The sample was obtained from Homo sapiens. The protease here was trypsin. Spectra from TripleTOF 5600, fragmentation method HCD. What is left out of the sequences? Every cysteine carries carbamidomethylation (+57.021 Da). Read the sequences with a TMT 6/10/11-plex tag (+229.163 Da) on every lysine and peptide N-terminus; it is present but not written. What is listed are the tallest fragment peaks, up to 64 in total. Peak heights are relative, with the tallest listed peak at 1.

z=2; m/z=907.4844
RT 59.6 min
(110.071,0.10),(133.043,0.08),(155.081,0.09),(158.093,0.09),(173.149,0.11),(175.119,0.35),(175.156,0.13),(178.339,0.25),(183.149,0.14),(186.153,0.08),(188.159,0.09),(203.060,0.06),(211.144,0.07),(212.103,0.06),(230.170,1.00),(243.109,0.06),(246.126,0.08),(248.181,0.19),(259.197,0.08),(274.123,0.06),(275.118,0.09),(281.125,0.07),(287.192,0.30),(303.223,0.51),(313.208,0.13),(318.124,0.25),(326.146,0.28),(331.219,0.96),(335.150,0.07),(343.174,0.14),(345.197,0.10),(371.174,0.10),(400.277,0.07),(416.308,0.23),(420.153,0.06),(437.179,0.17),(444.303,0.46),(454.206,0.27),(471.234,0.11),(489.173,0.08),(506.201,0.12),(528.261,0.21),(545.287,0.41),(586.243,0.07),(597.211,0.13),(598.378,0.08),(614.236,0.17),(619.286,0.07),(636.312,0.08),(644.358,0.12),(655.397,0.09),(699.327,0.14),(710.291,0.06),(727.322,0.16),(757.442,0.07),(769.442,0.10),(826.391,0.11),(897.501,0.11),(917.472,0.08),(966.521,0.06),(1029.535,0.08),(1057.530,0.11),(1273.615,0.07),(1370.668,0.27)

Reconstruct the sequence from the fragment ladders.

The uncharged mass of the precursor at m/z 907.4844 (2+) is 1812.954 Da.

y series, C-terminal residue first, counted from water plus a proton (19.018):
y1 175.119: +156.101 = R
y2 335.150: +160.031 = C(+57.02)
y4 545.287: +210.137 = a gap, perhaps L/I + P
y5 644.358: +99.071 = V
y6 757.442: +113.084 = L/I
y7 917.472: +160.030 = C(+57.02)
y 1273.615: +356.143 = an unassigned stretch
y 1370.668: +97.053 = P
What is left from the last y ion to MH+: 443.29 = a gap, perhaps L/I + T, after taking off the terminal +229.16

Starting from a proton (1.007), the b series reads from the N-terminus:
b1 331.219: +330.212 = T with the terminal +229.16
b2 444.303: +113.084 = L/I
b4 598.378: +154.075 = a gap, perhaps G + P
b5 655.397: +57.019 = G
b6 769.442: +114.045 = N
b7 897.501: +128.059 = Q
b8 1057.530: +160.029 = C(+57.02)

From b 598.378, y 1273.615 and the neutral mass: 57.02 = G

Sequence with mass gaps: TLPGGNQCLV[210.137 Da]CR. I and L are not distinguished.

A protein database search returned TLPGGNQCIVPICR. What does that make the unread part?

PI weighs 210.137, for the gap of 210.137.
Whole peptide: calculated 1812.954 Da, measured 1812.954.

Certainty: 99%
Assignments:
  175.119 y1+
  335.150 y2+
  545.287 y4+
  644.358 y5+
  757.442 y6+
  917.472 y7+
  1273.615 y11+
  1370.668 y12+
  331.219 b1+
  444.303 b2+
  598.378 b4+
  655.397 b5+
  769.442 b6+
  897.501 b7+
  1057.530 b8+
  158.093 y1-NH3+
  318.124 y2-NH3+
  528.261 y4-NH3+
  303.223 a1+
  416.308 a2+
  1029.535 a8+
  155.081 internal PG
  183.149 internal LP-CO
  211.144 internal LP
  212.103 internal PGG
  243.109 internal NQ
  246.126 internal CI-CO
  274.123 internal CI
  326.146 internal PGGN
  371.174 internal PIC
  454.206 internal PGGNQ
  614.236 internal PGGNQC
  133.043 immonium C(cam)
  230.170 intact tag